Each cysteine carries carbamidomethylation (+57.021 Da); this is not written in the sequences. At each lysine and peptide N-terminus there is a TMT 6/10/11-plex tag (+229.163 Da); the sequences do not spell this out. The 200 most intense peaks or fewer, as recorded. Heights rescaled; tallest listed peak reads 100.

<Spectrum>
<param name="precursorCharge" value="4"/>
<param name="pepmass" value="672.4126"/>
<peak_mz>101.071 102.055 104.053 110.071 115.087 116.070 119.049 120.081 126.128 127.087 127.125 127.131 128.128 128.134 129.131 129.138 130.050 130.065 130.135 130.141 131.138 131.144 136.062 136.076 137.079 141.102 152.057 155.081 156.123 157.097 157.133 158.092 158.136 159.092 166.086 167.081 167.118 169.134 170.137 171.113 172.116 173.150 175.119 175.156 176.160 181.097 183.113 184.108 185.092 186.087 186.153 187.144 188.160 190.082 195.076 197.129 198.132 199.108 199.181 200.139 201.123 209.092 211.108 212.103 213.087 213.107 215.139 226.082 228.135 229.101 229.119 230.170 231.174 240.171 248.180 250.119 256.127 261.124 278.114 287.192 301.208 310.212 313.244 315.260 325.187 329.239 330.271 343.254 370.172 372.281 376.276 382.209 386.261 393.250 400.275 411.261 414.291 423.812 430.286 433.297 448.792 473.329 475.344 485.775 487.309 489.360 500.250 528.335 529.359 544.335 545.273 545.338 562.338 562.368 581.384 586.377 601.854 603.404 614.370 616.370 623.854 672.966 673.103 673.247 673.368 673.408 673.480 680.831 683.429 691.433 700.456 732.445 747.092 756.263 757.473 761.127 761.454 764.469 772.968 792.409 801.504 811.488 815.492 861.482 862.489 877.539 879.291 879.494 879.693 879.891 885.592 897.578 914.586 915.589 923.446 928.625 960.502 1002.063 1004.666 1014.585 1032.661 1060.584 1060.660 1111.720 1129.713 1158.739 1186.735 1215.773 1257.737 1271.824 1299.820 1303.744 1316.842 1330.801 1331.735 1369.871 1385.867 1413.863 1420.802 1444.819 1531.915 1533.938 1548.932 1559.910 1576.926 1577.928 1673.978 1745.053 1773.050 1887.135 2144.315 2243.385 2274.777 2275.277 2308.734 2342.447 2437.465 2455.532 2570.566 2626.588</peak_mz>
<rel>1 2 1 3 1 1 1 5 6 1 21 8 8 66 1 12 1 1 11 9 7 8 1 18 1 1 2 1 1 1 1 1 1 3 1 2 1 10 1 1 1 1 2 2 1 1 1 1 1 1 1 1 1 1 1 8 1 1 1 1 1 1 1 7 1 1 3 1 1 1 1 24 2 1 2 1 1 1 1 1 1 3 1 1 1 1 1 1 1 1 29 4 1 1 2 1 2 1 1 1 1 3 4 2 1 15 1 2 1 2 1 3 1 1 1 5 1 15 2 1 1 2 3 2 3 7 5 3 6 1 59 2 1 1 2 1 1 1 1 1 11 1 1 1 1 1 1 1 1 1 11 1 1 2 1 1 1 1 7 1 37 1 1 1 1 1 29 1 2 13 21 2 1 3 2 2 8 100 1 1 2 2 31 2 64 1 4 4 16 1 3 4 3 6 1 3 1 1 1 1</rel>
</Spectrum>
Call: GIQKFPGINYPVLTPNLK, 99%
Calculated monoisotopic mass: 2685.6190 Da
Intensity explained: 82%
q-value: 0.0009
Measured neutral mass: 2685.621 Da
Assigned peaks: 101.071 Imm-Q; 120.081 Imm-F; 126.128 tag reporter; 127.087 internal PG-CO; 127.125 tag reporter; 127.131 tag reporter; 128.128 tag reporter; 128.134 tag reporter; 129.131 tag reporter; 129.138 tag reporter; 130.135 tag reporter; 130.141 tag reporter; 131.138 tag reporter; 131.144 tag reporter; 136.076 Imm-Y; 137.079 Imm-Y iso1; 155.081 internal PG; 169.134 internal PV-CO; 170.137 internal PV-CO iso1; 171.113 internal GI; 172.116 internal GI iso1; 181.097 internal TP-H2O; 184.108 internal PN-CO; 187.144 internal LT-CO; 197.129 internal PV; 198.132 internal PV iso1; 199.108 internal TP; 200.139 internal IN-CO; 212.103 internal PN; 213.107 internal PN iso1; 215.139 internal LT; 228.135 internal IN; 230.170 tag ion; 231.174 tag ion iso1; 250.119 internal NY-CO; 261.124 internal YP; 278.114 internal NY; 287.192 b1; 310.212 internal PVL; 325.187 internal PNL; 372.281 a2; 376.276 y1; 382.209 internal PGIN; 400.275 b2; 411.261 internal PVLT; 448.792 y6-H2O++; 489.360 y2; 528.335 b3; 545.273 internal PGINY; 586.377 y3-NH3; 603.404 y3; 683.429 y4-NH3; 700.456 y4; 801.504 y5; 885.592 b4; 914.586 y6; 1004.666 a5; 1032.661 b5; 1129.713 b6; 1158.739 a7; 1186.735 b7; 1271.824 a8; 1299.820 b8; 1385.867 a9; 1413.863 b9; 1548.932 a10; 1559.910 b10-NH3; 1576.926 b10; 1577.928 b10 iso1; 1673.978 b11; 1745.053 a12; 1773.050 b12

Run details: The sample derives from Homo sapiens. Experimental condition: material: esophageal biopsy; multiplexed: Barrett's esophagus, paired adjacent normal and non-Barrett's control biopsies. The digestion used trypsin. Recorded on Q Exactive HF-X. Multiply charged fragments may be listed at their singly charged m/z, since the data were charge-deconvoluted.